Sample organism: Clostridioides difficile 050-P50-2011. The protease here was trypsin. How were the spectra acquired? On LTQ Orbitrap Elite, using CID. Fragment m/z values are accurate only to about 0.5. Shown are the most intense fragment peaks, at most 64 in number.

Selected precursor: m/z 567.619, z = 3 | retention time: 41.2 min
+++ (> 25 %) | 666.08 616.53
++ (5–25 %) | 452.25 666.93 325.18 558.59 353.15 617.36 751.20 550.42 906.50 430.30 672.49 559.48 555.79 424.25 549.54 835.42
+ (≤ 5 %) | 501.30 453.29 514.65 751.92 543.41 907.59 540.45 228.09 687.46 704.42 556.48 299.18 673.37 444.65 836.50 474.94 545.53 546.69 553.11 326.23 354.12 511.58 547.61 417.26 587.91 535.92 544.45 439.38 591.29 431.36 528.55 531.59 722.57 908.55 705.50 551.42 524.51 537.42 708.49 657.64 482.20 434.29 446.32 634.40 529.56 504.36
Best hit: EAGIVGM(ox)GGATFPNHVK (confidence 90%)
Modified residues: oxidation on M7
Calculated mass: 1699.8352 Da
Source protein: Ion-translocating oxidoreductase complex subunit C (rnfC, A0AAX3GW31)
Location: 130-146
Protein's organism: Clostridioides difficile
Measured neutral mass: 1699.835 Da
Residues whose order the peaks leave open: E1-A2, G3-I4, M7-A10, T11-K17
Fragment assignments: 587.91 -> y11++, 616.53 -> y12++, 666.08 -> y13++, 751.20 -> y15++, 430.30 -> b10++, 353.15 -> b4-H2O, 452.25 -> b5-H2O, 354.12 -> b4-H2O M+1, 453.29 -> b5-H2O M+1